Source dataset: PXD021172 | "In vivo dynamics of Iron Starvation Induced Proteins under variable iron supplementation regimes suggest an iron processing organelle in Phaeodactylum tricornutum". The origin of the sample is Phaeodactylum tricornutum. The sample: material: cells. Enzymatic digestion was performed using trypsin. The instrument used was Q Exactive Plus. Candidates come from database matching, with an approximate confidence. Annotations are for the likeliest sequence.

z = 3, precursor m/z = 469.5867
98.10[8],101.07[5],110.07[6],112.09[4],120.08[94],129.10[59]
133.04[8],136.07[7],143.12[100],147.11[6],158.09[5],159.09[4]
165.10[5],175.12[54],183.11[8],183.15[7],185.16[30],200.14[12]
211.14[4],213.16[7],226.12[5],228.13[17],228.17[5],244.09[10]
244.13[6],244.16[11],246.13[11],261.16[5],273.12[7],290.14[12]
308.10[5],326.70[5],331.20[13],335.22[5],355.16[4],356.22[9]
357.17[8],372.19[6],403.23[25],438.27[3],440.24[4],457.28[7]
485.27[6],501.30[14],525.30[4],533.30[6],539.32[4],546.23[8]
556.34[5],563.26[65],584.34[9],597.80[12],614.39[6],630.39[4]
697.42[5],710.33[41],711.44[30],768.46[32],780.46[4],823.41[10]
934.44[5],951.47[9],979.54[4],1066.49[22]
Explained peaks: {"immonium Q": 101.07, "immonium R-NH3": 112.09, "immonium F": 120.08, "immonium C(cam)": 133.04, "y(1)-NH3": 158.09, "y(1)": 175.12, "a(2)": 185.16, "b(2)": 213.16, "int(VK)": 228.17, "int(DQ)": 244.09, "int(KD)": 244.13, "int(LF)": 261.16, "y(2)-NH3": 273.12, "y(2)": 290.14, "int(FC[Carbamidomethyl])": 308.10, "int(DQL)": 357.17, "int(KDQ)": 372.19, "y(3)": 403.23, "b(4)-H2O": 438.27, "int(KDQL)": 485.27, "y(4)-NH3": 546.23, "a(5)": 556.34, "y(4)": 563.26, "b(5)": 584.34, "y(9)²⁺": 597.80, "b(6)": 697.42, "y(5)": 710.33, "y(6)": 823.41, "y(7)-NH3": 934.44, "y(7)": 951.47, "y(8)": 1066.49}
Best match: IVKDQLFC[Carbamidomethyl]LDR
How sure: confident
PTMs: carbamidomethylation on C8 | Bonds covered: 9 of 10 | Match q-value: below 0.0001 | Residues the ladder does not order: I1-V2